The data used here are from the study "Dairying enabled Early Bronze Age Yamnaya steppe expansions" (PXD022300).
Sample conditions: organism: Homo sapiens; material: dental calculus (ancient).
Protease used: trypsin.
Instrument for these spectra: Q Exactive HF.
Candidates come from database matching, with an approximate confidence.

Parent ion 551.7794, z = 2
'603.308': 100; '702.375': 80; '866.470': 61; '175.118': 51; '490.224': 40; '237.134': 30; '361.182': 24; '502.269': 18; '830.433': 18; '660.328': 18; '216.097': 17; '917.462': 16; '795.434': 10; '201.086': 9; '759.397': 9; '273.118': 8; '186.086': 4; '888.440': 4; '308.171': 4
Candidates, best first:
- GGASQVLEADR | 99%
Elemental formula: C44H75N15O18; Calculated mass: 1101.5415 Da; Share of listed intensity explained: 70%
Annotation: y5 = 603.308 | y6 = 702.375 | y1 = 175.118 | y4 = 490.224 | y3 = 361.182 | y7 = 830.433 | int SQ = 216.097 | y8 = 917.462 | int EA = 201.086 | b4 = 273.118 | b3 = 186.086